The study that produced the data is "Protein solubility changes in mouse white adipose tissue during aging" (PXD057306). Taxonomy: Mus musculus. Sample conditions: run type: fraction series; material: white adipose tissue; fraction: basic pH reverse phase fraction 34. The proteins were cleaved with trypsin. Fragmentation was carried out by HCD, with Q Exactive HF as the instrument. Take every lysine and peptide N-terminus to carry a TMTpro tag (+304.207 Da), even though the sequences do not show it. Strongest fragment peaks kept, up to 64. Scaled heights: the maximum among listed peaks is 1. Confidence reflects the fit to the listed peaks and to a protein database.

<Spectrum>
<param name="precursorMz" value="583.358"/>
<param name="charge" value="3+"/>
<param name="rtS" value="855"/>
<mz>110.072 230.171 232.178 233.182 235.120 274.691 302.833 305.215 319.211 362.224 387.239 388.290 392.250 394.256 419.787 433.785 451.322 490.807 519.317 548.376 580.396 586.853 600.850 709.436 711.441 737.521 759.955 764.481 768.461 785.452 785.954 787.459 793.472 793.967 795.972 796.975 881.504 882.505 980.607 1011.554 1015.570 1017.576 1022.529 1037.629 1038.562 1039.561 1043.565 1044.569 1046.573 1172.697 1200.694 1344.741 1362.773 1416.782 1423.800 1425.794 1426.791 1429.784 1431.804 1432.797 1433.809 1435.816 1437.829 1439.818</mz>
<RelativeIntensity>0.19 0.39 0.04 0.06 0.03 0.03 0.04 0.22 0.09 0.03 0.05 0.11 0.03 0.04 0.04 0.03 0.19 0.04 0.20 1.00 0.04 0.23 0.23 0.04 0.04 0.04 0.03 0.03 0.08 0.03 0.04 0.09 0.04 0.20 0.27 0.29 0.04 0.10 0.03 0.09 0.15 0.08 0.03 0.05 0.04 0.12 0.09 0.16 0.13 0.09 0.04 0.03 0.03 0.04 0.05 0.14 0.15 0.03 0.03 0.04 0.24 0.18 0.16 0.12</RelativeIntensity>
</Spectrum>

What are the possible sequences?
- KENGYPK: 99%

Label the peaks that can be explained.
274.69 is y(2)(2+); 305.22 is tag ion; 433.79 is b(2)(2+); 451.32 is y(1); 490.81 is b(3)(2+); 519.32 is b(4)(2+); 548.38 is y(2); 600.85 is b(5)(2+); 711.44 is y(3); 737.52 is b(1); 768.46 is y(4); 882.51 is y(5); 980.61 is b(3); 1011.55 is y(6); 1037.63 is b(4); 1172.70 is a(5); 1200.69 is b(5)

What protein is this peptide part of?
Hemopexin (Hpx, Q91X72), residues 123 to 129 (shared; other genes: 1).